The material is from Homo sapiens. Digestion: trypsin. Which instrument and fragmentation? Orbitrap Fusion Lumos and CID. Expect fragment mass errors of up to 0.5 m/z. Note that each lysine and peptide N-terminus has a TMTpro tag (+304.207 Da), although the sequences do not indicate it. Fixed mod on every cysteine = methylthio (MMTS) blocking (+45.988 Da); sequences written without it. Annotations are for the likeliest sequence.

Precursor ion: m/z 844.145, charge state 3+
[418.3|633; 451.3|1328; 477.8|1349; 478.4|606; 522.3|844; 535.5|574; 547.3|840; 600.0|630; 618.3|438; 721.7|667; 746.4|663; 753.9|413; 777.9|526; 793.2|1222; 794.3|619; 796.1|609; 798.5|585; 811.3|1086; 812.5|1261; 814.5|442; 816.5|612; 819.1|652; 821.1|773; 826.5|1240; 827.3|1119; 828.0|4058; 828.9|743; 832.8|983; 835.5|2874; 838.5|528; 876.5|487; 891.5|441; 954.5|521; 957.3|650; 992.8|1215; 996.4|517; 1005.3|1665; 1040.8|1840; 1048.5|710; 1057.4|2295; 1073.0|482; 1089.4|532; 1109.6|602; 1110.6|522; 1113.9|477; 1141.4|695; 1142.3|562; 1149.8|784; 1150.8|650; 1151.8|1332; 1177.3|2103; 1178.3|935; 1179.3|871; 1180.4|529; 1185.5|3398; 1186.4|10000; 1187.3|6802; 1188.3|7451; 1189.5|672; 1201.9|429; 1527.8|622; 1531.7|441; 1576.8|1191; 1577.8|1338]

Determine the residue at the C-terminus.
Lysine, K.

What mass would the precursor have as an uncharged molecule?
Subtract 1.00728 from the m/z and multiply the result by 3: 2529.413 Da.

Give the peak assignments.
{"y(13)++": 1057.4, "b(13)++": 1040.8, "b(12)++": 1005.3, "y(3)++": 477.8, "b(11)+ M+1": 1577.8, "y(1)+": 451.3, "y(12)++": 992.8, "b(11)+": 1576.8, "y(2)+": 522.3, "b(2)+": 547.3, "y(7)++": 721.7, "b(4)+": 746.4, "y(11)++": 957.3, "b(1)+": 418.3, "y(5)++": 600.0, "y(4)++": 535.5, "b(7)+": 1089.4, "y(8)++": 777.9, "y(3)+": 954.5, "b(3)+": 618.3}

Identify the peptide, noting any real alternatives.
LEAQETLNEEDKAK, probability 0.99

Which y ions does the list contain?
y1, y2, y3, y4, y5, y7, y8, y11, y12 and y13.

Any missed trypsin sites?
Count: 1. Location: after K12.